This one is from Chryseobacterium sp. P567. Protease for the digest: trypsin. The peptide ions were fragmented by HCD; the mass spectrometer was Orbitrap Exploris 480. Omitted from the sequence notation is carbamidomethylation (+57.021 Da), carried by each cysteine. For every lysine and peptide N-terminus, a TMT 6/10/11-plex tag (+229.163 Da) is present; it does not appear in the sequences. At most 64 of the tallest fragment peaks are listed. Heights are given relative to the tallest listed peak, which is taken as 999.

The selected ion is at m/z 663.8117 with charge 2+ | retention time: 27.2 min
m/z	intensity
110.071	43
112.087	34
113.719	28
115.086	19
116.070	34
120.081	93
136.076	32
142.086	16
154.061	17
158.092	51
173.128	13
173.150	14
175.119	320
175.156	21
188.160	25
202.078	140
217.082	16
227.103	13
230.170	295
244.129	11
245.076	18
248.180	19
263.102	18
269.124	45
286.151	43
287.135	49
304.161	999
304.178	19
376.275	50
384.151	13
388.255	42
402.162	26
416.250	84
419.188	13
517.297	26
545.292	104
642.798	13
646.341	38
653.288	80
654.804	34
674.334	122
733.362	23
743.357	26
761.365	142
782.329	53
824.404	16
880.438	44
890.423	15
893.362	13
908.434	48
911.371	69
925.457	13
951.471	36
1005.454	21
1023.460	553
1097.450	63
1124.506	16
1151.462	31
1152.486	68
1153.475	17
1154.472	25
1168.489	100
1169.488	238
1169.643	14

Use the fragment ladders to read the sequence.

The neutral mass is 1325.609 Da for the 2+ precursor at m/z 663.8117.

y series, C-terminal residue first, counted from water plus a proton (19.018):
y1 175.119: +156.101 = R
y2 304.161: +129.042 = E
y3 419.188: +115.027 = D
y5 653.288: +234.100 = a gap that may be A + Y, or F + S, or H + P (this step gives no order)
y6 782.329: +129.041 = E
y7 911.371: +129.042 = E
MH+ - last y ion: 415.25 = W with the terminal +229.16

b ions read from the N-terminal end; the starting point is a proton (1.007):
b1 416.250: +415.243 = W with the terminal +229.16
b2 545.292: +129.042 = E
b3 674.334: +129.042 = E
b4 761.365: +87.031 = S
b5 908.434: +147.069 = F
b6 1023.460: +115.026 = D
From the last b ion to the whole peptide (MH+ - H2O): 285.15 = a gap that may be E + R, or V + W (this step gives no order)

Match: WEESFDER, calculated mass 1325.609 Da.

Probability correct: 0.99
Peak assignments: imm. R-NH3 at 112.09 | imm. F at 120.08 | y1-NH3 at 158.09 | y1 at 175.12 | internal ES at 217.08 | tag ion at 230.17 | internal DE at 245.08 | internal FD at 263.10 | y2-H2O at 286.15 | y2-NH3 at 287.14 | y2 at 304.16 | a1 at 388.26 | y3-NH3 at 402.16 | b1 at 416.25 | y3 at 419.19 | a2 at 517.30 | b2 at 545.29 | a3 at 646.34 | y5 at 653.29 | p-H2O++ at 654.80 | b3 at 674.33 | b4-H2O at 743.36 | b4 at 761.37 | y6 at 782.33 | a5 at 880.44 | b5-H2O at 890.42 | y7-H2O at 893.36 | b5 at 908.43 | y7 at 911.37 | b6-H2O at 1005.45 | b6 at 1023.46